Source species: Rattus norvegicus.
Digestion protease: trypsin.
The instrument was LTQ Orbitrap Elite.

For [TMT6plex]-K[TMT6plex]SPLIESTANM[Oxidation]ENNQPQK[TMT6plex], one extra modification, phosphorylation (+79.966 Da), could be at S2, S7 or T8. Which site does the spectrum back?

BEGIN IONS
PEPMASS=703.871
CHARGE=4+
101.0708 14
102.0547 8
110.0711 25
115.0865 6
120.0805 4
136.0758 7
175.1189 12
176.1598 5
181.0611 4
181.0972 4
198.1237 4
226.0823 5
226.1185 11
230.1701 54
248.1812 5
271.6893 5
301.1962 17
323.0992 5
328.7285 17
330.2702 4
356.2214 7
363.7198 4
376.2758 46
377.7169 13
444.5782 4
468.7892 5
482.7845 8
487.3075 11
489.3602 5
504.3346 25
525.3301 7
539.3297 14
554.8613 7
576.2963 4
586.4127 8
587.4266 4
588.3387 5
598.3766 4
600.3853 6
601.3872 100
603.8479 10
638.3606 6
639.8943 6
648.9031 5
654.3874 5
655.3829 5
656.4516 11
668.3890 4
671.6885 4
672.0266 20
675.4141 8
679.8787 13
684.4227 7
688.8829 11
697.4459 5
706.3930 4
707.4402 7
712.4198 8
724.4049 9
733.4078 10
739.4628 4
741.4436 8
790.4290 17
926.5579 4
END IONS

The modification is assigned to S2: [TMT6plex]-K[TMT6plex]S[Phospho]PLIESTANM[Oxidation]ENNQPQK[TMT6plex]. The observation of b2^2+ at 377.7169, b5^2+ at 539.3297 and b6^2+ at 603.8479 is consistent with S2 and inconsistent with S7. The site that agrees with b2^2+ at 377.7169, b5^2+ at 539.3297 and b6^2+ at 603.8479 is S2 and not T8.

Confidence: 99%
Annotation:
| m/z | ion |
|---|---|
| 376.2758 | y1 |
| 504.3346 | y2 |
| 601.3872 | y3 |
| 301.1962 | y3^2+ |
| 587.4266 | b1 |
| 377.7169 | b2^2+ |
| 482.7845 | b4^2+ |
| 539.3297 | b5^2+ |
| 603.8479 | b6^2+ |
| 733.4078 | b9^2+ |
| 790.4290 | b10^2+ |
| 487.3075 | y2-17 |
| 712.4198 | y4-17 |
| 656.4516 | b2-98 |
| 328.7285 | b2-98^2+ |
| 554.8613 | b6-98^2+ |
| 598.3766 | b7-98^2+ |
| 638.3606 | b7-18^2+ |
| 648.9031 | b8-98^2+ |
| 688.8829 | b8-18^2+ |
| 684.4227 | b9-98^2+ |
| 724.4049 | b9-18^2+ |
| 741.4436 | b10-98^2+ |
| 198.1237 | internal QP-28 |
| 226.1185 | internal QP |
| 101.0708 | immonium Q |
| 102.0547 | immonium E |
| 230.1701 | whole tag |